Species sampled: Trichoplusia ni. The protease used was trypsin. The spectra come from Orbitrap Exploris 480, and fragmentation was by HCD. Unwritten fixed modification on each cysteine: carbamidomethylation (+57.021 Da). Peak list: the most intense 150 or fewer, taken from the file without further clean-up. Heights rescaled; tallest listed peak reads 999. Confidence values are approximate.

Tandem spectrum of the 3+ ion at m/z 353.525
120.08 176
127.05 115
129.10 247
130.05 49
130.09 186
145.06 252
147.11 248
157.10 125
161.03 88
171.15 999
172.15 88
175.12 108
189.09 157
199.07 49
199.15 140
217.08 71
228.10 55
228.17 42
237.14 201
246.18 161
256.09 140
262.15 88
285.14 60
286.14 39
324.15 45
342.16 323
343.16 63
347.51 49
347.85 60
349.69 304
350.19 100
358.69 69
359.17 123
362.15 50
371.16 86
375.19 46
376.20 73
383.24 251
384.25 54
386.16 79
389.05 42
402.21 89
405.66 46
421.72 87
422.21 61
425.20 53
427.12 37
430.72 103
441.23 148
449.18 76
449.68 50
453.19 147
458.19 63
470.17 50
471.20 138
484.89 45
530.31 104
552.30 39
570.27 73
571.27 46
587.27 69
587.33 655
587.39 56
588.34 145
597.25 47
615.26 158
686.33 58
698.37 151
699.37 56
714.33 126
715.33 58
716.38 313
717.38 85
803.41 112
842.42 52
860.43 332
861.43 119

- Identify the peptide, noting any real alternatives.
    VVGSEGFHVK, probability 0.99

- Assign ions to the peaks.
  immonium F: 120.08
internal-GS-18: 127.05
y1-18: 129.10
y1-17: 130.09
internal-GS: 145.06
y1: 147.11
internal-VG: 157.10
a2: 171.15
a2 isotope: 172.15
internal-SE-28: 189.09
internal-SE-18: 199.07
b2: 199.15
internal-SE: 217.08
a3: 228.17
internal-HV: 237.14
y2: 246.18
internal-FH: 285.14
internal-GFH: 342.16
internal-GFH isotope: 343.16
parent-17^3+: 347.85
y6-18^2+: 349.69
y6-18^2+ isotope: 350.19
y6^2+: 358.69
y3: 383.24
y3 isotope: 384.25
y7^2+: 402.21
y8-18^2+: 421.72
y8-18^2+ isotope: 422.21
y8^2+: 430.72
internal-GFHV: 441.23
internal-EGFH: 471.20
y4: 530.31
y5: 587.33
y5 isotope: 588.34
y6-18: 698.37
y6-18 isotope: 699.37
y6: 716.38
y6 isotope: 717.38
y7: 803.41
y8-18: 842.42
y8: 860.43
y8 isotope: 861.43

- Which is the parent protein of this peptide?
  Uncharacterized protein LOC113502037 (LOC113502037, A0A7E5WGF5), residues 44 to 53.

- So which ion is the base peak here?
  The peak at m/z 171.15 is a2: the first 2 residues (VV), charge 1+, minus CO.

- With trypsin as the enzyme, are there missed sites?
  No, none.

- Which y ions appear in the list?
  y1, y2, y3, y4, y5, y6, y7 and y8.